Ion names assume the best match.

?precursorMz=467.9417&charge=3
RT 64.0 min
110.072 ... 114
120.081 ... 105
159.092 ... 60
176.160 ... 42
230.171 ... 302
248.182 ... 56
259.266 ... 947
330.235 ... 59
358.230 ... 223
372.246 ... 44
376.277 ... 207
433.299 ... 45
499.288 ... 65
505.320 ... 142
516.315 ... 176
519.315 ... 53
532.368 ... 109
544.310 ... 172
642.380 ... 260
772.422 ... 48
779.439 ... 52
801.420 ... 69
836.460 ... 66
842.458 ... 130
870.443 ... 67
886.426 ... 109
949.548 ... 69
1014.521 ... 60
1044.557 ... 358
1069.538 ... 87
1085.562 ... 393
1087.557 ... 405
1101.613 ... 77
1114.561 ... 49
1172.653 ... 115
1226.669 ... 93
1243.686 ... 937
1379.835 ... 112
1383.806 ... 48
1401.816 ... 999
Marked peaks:
| m/z | ion |
|---|---|
| 376.28 | y1 +K(+229.16) |
| 433.30 | y2 +G |
| 532.37 | y3 +V |
| 1101.61 | y8 |
| 372.25 | b2 +(+229.16)-AA |
| 519.32 | b3 +F |
| 1401.82 | prec |
| 120.08 | imm F |
| 230.17 | whole tag |
Candidate peptides:
  (+229.16)-AAFLSEVGK(+229.16) with a sodium ion in place of a proton (+21.982 Da); the site is not settled, probability 0.40

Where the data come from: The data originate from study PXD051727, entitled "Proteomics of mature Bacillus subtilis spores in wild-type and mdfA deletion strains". organism=Bacillus subtilis PY79. Conditions of this sample: strain: PY79; material: mature spores; extract: high pH reversed-phase peptide fraction; fraction: 6. Proteolytic enzyme: trypsin. The mass spectrometer was Orbitrap Fusion.